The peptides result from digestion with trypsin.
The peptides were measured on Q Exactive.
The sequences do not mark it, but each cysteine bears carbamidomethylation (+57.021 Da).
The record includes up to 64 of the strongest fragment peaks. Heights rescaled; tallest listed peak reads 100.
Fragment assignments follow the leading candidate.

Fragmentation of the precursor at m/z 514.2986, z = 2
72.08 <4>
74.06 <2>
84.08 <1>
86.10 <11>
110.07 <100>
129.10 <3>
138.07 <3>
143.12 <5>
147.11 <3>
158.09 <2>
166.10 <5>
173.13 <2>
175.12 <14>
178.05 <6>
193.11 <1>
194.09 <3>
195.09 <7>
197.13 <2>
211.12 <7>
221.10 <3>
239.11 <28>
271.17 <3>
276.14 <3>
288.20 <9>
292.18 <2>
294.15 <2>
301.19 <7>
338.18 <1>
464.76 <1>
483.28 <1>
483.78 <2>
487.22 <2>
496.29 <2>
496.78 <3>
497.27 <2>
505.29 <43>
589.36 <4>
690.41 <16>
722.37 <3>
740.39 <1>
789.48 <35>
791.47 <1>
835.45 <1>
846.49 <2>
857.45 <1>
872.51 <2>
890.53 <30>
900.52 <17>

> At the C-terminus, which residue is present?
Arginine [R].

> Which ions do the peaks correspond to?
m/z 175.12: y1+ +R
m/z 288.20: y2+ +L
m/z 589.36: y5+ +STL
m/z 690.41: y6+ +T
m/z 789.48: y7+ +V
m/z 890.53: y8+ +T
m/z 239.11: b2+ +HT
m/z 338.18: b3+ +V
m/z 740.39: b7+
m/z 158.09: y1-NH3+
m/z 271.17: y2-NH3+
m/z 872.51: y8-H2O+
m/z 221.10: b2-H2O+
m/z 211.12: a2+
m/z 505.29: precursor-H2O++
m/z 72.08: Imm-V
m/z 74.06: Imm-T
m/z 86.10: Imm-L/I
m/z 110.07: Imm-H

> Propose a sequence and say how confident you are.
HTVTSTLLR
Probability: 99%
Alternative assignments: none found

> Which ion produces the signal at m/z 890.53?
That's y8+ at m/z 890.53, in other words the last 8 residues (TVTSTLLR), charge 1+.